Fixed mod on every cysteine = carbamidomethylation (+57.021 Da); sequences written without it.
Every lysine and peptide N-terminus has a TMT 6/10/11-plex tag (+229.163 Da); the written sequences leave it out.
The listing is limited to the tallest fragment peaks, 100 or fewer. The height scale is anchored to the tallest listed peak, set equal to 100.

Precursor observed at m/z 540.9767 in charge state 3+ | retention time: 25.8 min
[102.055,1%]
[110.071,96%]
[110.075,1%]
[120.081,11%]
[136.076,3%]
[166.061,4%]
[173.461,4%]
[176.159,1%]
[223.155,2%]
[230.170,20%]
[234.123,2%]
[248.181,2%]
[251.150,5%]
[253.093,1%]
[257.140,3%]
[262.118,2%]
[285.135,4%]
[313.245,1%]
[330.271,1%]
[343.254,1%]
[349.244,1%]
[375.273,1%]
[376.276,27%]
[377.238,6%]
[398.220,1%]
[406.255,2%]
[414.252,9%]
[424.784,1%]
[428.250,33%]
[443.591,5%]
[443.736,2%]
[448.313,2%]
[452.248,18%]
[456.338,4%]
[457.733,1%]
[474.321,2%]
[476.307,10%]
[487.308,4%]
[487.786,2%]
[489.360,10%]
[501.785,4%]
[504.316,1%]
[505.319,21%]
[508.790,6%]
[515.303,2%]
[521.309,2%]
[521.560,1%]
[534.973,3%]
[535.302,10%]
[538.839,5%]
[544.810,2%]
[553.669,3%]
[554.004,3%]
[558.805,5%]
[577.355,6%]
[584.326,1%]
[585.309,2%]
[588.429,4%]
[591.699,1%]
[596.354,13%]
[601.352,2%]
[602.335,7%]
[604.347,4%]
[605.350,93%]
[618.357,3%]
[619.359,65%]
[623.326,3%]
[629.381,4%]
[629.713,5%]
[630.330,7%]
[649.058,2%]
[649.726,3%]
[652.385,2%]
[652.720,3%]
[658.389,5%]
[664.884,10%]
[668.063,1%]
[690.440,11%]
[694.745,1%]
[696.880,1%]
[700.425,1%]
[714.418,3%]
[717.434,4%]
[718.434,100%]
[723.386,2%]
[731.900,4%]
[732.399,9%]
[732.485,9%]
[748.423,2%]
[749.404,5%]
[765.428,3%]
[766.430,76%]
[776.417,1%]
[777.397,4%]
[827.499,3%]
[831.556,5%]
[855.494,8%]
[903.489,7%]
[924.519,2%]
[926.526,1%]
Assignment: FVEIHFNEK
Conf.: 0.99
Mods: only the fixed ones | Calculated monoisotopic mass: 1619.9077 Da | Cleavages seen: 8 of 8 | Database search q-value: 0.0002 | Protein's organism: Homo sapiens | Observed mass: 1619.908 Da | Order not fixed by the main ion series: none
Assigned peaks:
| m/z | ion |
|---|---|
| 102.06 | imm E |
| 110.07 | imm H |
| 120.08 | imm F |
| 223.16 | internal-IH-28 |
| 230.17 | tag ion |
| 234.12 | internal-FN-28 |
| 251.15 | internal-IH |
| 257.14 | internal-HF-28 |
| 262.12 | internal-FN |
| 285.14 | internal-HF |
| 349.24 | a1 |
| 376.28 | y1 |
| 377.24 | b1 |
| 398.22 | internal-IHF |
| 428.25 | b5^2+ |
| 443.74 | y5-17^2+ |
| 448.31 | a2 |
| 452.25 | y5^2+ |
| 476.31 | b2 |
| 487.31 | y2-18 |
| 501.79 | b6^2+ |
| 505.32 | y2 |
| 508.79 | y6^2+ |
| 534.97 | parent-18^3+ |
| 535.30 | parent-17^3+ |
| 558.81 | b7^2+ |
| 577.36 | a3 |
| 601.35 | y3-18 |
| 602.34 | y3-17 |
| 605.35 | b3 |
| 619.36 | y3 |
| 623.33 | b8^2+ |
| 690.44 | a4 |
| 700.43 | b4-18 |
| 718.43 | b4 |
| 748.42 | y4-18 |
| 749.40 | y4-17 |
| 766.43 | y4 |
| 827.50 | a5 |
| 855.49 | b5 |
| 903.49 | y5 |

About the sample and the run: Origin (species): Homo sapiens. Protease: trypsin. How were the spectra acquired? On Orbitrap Fusion, using HCD.